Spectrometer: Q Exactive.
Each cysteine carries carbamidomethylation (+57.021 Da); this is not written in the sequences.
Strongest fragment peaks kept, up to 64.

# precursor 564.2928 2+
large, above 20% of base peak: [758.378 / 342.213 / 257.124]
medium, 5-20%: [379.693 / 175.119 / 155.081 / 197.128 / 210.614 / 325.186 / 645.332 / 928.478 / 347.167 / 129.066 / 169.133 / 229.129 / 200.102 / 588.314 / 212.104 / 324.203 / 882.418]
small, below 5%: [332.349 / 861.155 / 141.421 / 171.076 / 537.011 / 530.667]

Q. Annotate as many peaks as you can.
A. {"175.119": "y1", "588.314": "y5", "645.332": "y6", "758.378": "y7", "379.693": "y7^2", "928.478": "y9", "129.066": "b2", "200.102": "b3", "257.124": "b4", "229.129": "a4", "155.081": "GP internal", "171.076": "P[+15.9949]G internal"}

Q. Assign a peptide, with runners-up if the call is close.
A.
  GAAGLP[+15.9949]GPKGD[+15.9949]R [0.98]

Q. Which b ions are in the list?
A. b2, b3 and b4.

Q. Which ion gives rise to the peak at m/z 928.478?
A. That's y9 at m/z 928.478, in other words the last 9 residues (GLPGPKGDR), charge 1+.

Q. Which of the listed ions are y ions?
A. y1, y5, y6, y7 and y9.

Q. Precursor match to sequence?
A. A theoretical m/z of 564.2938 puts the error at -1.8 ppm.